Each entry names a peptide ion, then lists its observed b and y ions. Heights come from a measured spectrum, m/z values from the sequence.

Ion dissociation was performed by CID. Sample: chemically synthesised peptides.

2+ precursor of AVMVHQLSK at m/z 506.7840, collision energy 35
941.52 <0.001> y8
866.46 <0.105> b8
842.46 <0.397> y7
779.42 <0.093> b7
711.41 <0.282> y6
666.34 <0.047> b6
612.35 <0.558> y5
538.28 <0.119> b5
475.29 <0.325> y4
471.27 <0.223> y8++
433.73 <0.051> b8++
421.73 <1.000> y7++
401.22 <0.062> b4
390.22 <0.006> b7++
356.21 <0.059> y6++
347.23 <0.039> y3
306.68 <0.056> y5++
302.15 <0.158> b3
238.15 <0.001> y4++
234.14 <0.058> y2
171.11 <0.077> b2
147.11 <0.021> y1

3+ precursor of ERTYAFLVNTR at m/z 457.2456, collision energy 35
1084.58 <0.001> y9
980.52 <0.003> b8
881.45 <0.155> b7
820.47 <0.001> y7
768.37 <0.258> b6
749.43 <0.026> y6
621.30 <0.139> b5
602.36 <0.250> y5
598.31 <0.040> b10++
550.26 <0.015> b4
547.79 <0.052> b9++
542.79 <0.010> y9++
490.76 <0.668> b8++
489.28 <1.000> y4
441.23 <0.996> b7++
390.21 <0.667> y3
387.20 <0.009> b3
384.69 <0.194> b6++
375.22 <0.203> y6++
311.15 <0.028> b5++
301.68 <0.233> y5++
286.15 <0.007> b2
276.17 <0.054> y2
245.14 <0.158> y4++
195.61 <0.004> y3++
194.10 <0.001> b3++
175.12 <0.030> y1

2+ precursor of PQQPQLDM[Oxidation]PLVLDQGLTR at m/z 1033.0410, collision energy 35
1968.02 <0.003> y17
1890.96 <0.033> b17
1839.96 <0.031> y16
1789.92 <0.037> b16
1711.90 <1.000> y15
1676.83 <0.020> b15
1619.81 <0.055> b14
1614.85 <0.025> y14
1491.75 <0.330> b13
1486.79 <0.157> y13
1376.72 <0.113> b12
1373.71 <0.363> y12
1263.64 <0.303> b11
1258.68 <0.760> y11
1164.57 <0.101> b10
1111.65 <0.818> y10
1051.49 <0.005> b9
1014.59 <0.362> y9
984.51 <0.018> y17++
954.43 <0.200> b8
920.49 <0.185> y16++
901.51 <0.333> y8
856.46 <0.375> y15++
807.40 <0.534> b7
802.44 <0.790> y7
692.37 <0.163> b6
689.36 <0.309> y6
687.36 <0.018> y12++
579.29 <0.049> b5
574.33 <0.438> y5
556.33 <0.058> y10++
451.23 <0.030> b4
446.27 <0.097> y4
389.25 <0.021> y3
354.18 <0.282> b3

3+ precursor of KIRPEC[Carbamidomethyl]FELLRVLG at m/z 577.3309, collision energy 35
1332.70 <0.004> y11
1235.65 <0.002> y10
1173.61 <0.005> b9
1106.60 <0.009> y9
1060.52 <0.027> b8
946.57 <0.101> y8
931.48 <0.039> b7
801.45 <1.000> y13++
799.50 <0.331> y7
784.41 <0.026> b6
771.43 <0.643> b12++
744.90 <0.380> y12++
721.90 <0.149> b11++
670.46 <0.592> y6
666.85 <0.076> y11++
643.85 <0.074> b10++
624.38 <0.046> b5
618.33 <0.114> y10++
587.31 <0.145> b9++
557.38 <0.607> y5
553.80 <0.060> y9++
530.77 <0.612> b8++
495.34 <0.034> b4
473.79 <0.042> y8++
466.24 <0.226> b7++
444.29 <0.241> y4
400.26 <0.044> y7++
398.29 <0.068> b3
392.71 <0.051> b6++
335.73 <0.058> y6++
312.70 <0.021> b5++
288.19 <0.028> y3
279.19 <0.013> y5++
248.17 <0.013> b4++
242.19 <0.017> b2
189.12 <0.054> y2

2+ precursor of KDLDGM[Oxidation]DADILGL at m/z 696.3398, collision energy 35
1263.58 <0.035> y12
1260.58 <0.040> b12
1203.56 <0.125> b11
1148.55 <0.056> y11
1090.47 <0.347> b10
1035.47 <0.112> y10
977.39 <0.090> b9
920.44 <0.054> y9
863.42 <0.030> y8
862.36 <0.050> b8
791.32 <0.076> b7
716.38 <0.020> y7
676.30 <0.058> b6
630.79 <1.000> b12++
602.28 <0.227> b11++
601.36 <0.061> y6
545.74 <0.170> b10++
530.32 <0.071> y5
529.26 <0.046> b5
489.20 <0.010> b9++
472.24 <0.053> b4
415.29 <0.041> y4
396.17 <0.014> b7++
357.21 <0.110> b3
302.21 <0.084> y3
244.13 <0.029> b2

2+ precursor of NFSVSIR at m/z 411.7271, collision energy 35
708.40 <0.017> y6
648.34 <0.026> b6
561.34 <1.000> y5
535.25 <0.022> b5
474.30 <0.167> y4
448.22 <0.062> b4
375.24 <0.332> y3
354.71 <0.089> y6++
349.15 <0.064> b3
288.20 <0.083> y2
281.17 <0.002> y5++
262.12 <0.420> b2
175.12 <0.059> y1

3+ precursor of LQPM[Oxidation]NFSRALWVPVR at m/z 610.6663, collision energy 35
1360.68 <0.001> b11
1174.60 <0.002> b10
1083.64 <0.001> y9
1061.52 <0.002> b9
858.95 <0.004> y14++
840.51 <0.004> y7
834.38 <0.001> b7
828.44 <0.005> b14++
794.92 <1.000> y13++
769.47 <0.011> y6
730.38 <0.019> b12++
680.85 <0.033> b11++
672.88 <0.005> y11++
656.39 <0.057> y5
587.81 <0.084> b10++
542.32 <0.008> y9++
531.26 <0.040> b9++
498.81 <0.004> y8++
495.74 <0.004> b8++
486.24 <0.002> b4
470.31 <0.019> y4
420.76 <0.001> y7++
385.24 <0.004> y6++
371.24 <0.020> y3
339.20 <0.003> b3
328.70 <0.003> y5++
274.19 <0.001> y2
242.15 <0.084> b2
186.12 <0.001> y3++
175.12 <0.003> y1

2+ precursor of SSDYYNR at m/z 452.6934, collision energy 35
817.35 <0.027> y6
730.32 <1.000> y5
730.27 <1.000> b6
616.22 <0.209> b5
615.29 <0.402> y4
409.18 <0.073> y6++
365.66 <0.080> y5++
308.15 <0.007> y4++
290.10 <0.243> b3
289.16 <0.152> y2
175.12 <0.354> y1
175.07 <0.354> b2